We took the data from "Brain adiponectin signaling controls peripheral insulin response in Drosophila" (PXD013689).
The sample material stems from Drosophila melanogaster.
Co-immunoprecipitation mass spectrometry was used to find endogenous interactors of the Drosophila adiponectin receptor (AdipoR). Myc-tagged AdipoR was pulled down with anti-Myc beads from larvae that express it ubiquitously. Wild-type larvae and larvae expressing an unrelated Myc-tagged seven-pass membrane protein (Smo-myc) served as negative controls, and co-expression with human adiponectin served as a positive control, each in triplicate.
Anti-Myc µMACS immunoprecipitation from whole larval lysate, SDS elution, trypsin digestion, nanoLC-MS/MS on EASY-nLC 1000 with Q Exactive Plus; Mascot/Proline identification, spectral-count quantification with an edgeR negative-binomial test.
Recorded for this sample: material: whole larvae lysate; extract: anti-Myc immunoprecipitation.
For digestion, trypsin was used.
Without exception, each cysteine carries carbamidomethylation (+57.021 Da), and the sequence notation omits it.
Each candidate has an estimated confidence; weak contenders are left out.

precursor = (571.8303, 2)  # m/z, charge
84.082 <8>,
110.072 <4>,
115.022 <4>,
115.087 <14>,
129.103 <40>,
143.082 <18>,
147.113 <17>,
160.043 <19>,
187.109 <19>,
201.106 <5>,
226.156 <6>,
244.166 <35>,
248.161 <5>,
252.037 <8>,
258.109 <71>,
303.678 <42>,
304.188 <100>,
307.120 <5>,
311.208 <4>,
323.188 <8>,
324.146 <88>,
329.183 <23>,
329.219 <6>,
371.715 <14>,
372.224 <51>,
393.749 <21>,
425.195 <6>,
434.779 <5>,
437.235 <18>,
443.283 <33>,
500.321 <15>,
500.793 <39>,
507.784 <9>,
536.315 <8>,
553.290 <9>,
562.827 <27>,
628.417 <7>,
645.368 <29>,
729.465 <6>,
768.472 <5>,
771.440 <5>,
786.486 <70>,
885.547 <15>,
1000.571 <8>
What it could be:
1. AADVGTKKPGAK (0.99)
Protein: GM14292p (Dmel\CG11444, Q9W4J4) | Taxon: Drosophila melanogaster | Precursor neutral mass: 1141.646 Da | Order not shown by the fragments: P9-A11
Ion assignments: 147.113 [y1 +K] | 372.224 [y4 +PGA] | 500.321 [y5 +K] | 628.417 [y6 +K] | 729.465 [y7 +T] | 786.486 [y8 +G] | 393.749 [y8++] | 885.547 [y9 +V] | 443.283 [y9++] | 500.793 [y10++ +D] | 536.315 [y11++ +A] | 143.082 [b2 +AA] | 258.109 [b3 +D] | 771.440 [b8] | 129.103 [y1-H2O] | 768.472 [y8-H2O] | 115.087 [a2] | 562.827 [prec-H2O++] | 226.156 [int KP] | 84.082 [immonium K-NH3]